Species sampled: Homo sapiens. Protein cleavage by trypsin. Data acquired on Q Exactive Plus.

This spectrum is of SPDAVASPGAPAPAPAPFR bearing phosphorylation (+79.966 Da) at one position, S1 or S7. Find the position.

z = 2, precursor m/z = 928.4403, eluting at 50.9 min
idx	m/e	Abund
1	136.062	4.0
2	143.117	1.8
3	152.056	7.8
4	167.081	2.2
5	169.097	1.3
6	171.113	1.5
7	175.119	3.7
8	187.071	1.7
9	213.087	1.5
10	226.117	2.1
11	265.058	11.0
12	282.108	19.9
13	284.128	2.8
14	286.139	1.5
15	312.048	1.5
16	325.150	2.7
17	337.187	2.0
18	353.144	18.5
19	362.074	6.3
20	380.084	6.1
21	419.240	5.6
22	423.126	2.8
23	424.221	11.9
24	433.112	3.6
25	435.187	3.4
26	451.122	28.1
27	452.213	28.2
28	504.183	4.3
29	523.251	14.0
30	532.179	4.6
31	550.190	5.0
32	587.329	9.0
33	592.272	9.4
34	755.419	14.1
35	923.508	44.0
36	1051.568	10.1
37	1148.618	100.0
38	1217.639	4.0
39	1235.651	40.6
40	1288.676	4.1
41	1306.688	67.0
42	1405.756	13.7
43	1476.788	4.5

Localization to S1 is in line with b4 at 451.122, y13 at 1235.651 and y14 at 1306.688; localization to S7 is not. With the modification at S1, the peptide reads S[+79.9663]PDAVASPGAPAPAPAPFR.

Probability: 99%
Assigned peaks: {"1148.618": "y12", "1306.688": "y14", "923.508": "y9", "1235.651": "y13", "452.213": "b5-H3PO4", "451.122": "b4", "282.108": "b3-H3PO4", "353.144": "b4-H3PO4", "755.419": "y7", "523.251": "b6-H3PO4", "1405.756": "y15", "265.058": "b2", "1051.568": "y11", "587.329": "y5", "362.074": "b3-H2O", "380.084": "b3", "419.240": "y3", "550.190": "b5", "532.179": "b5-H2O", "1476.788": "y16", "1288.676": "y14-H2O", "1217.639": "y13-H2O", "175.119": "y1", "433.112": "b4-H2O", "423.126": "a4", "167.081": "b2-H3PO4", "226.117": "int PGA", "337.187": "int APAP", "143.117": "int AV-CO", "187.071": "int DA", "171.113": "int AV", "286.139": "int DAV", "213.087": "int PD", "169.097": "int AP"}